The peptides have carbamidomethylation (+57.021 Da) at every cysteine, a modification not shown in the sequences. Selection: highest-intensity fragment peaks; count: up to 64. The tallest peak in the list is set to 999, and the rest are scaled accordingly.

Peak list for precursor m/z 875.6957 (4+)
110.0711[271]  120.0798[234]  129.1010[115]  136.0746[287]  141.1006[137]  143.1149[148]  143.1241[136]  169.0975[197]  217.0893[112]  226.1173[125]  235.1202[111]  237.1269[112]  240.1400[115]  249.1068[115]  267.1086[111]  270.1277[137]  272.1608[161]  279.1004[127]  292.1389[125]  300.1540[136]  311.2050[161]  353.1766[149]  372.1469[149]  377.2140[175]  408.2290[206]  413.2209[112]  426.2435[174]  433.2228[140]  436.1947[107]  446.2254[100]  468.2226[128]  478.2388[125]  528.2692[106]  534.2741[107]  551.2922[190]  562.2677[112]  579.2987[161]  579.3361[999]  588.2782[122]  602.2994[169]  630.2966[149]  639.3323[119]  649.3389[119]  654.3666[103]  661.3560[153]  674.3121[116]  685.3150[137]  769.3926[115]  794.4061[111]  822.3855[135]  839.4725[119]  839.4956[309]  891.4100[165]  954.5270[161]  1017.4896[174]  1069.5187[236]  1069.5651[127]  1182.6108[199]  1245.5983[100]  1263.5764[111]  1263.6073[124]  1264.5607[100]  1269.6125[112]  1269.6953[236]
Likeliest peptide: EQLAHPASSNLDPSM[Oxidation]QGLPAGLSLDDFIPGHLR
Confidence in the match: 60%
Next best: none in contention
Measured neutral mass: 3498.754 Da
Fragment ions:
110.0711[271] [imm. H]  120.0798[234] [imm. F]  129.1010[115] [?]  136.0746[287] [?]  141.1006[137] [?]  143.1149[148] [?]  143.1241[136] [?]  169.0975[197] [?]  217.0893[112] [?]  226.1173[125] [?]  235.1202[111] [?]  237.1269[112] [?]  240.1400[115] [?]  249.1068[115] [?]  267.1086[111] [?]  270.1277[137] [?]  272.1608[161] [?]  279.1004[127] [?]  292.1389[125] [?]  300.1540[136] [?]  311.2050[161] [?]  353.1766[149] [b3-H2O]  372.1469[149] [?]  377.2140[175] [?]  408.2290[206] [y3-NH3]  413.2209[112] [?]  426.2435[174] [?]  433.2228[140] [?]  436.1947[107] [?]  446.2254[100] [?]  468.2226[128] [?]  478.2388[125] [?]  528.2692[106] [?]  534.2741[107] [?]  551.2922[190] [?]  562.2677[112] [b5-NH3]  579.2987[161] [b5]  579.3361[999] [y5]  588.2782[122] [?]  602.2994[169] [?]  630.2966[149] [internal PSM[Oxidation]QGL]  639.3323[119] [?]  649.3389[119] [?]  654.3666[103] [?]  661.3560[153] [?]  674.3121[116] [?]  685.3150[137] [?]  769.3926[115] [?]  794.4061[111] [?]  822.3855[135] [?]  839.4725[119] [?]  839.4956[309] [y7]  891.4100[165] [?]  954.5270[161] [y8]  1017.4896[174] [b10-H2O]  1069.5187[236] [?]  1069.5651[127] [y9]  1182.6108[199] [y10]  1245.5983[100] [b12-H2O]  1263.5764[111] [?]  1263.6073[124] [b12]  1264.5607[100] [?]  1269.6125[112] [?]  1269.6953[236] [?]

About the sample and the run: This one is from Mus musculus. Testis lysates immunoprecipitated with anti-GFP mAb magnetic beads; SDS elution, TCA precipitation, reduction/alkylation, trypsin digestion; nanoLC C18 90 min gradient on TripleTOF 5600, IDA mode. Experimental condition: material: testis; genotype: PRSS37-EGFP knock-in heterozygous; extract: anti-GFP immunoprecipitation. The proteins had been digested by trypsin. Spectra were acquired on TripleTOF 5600.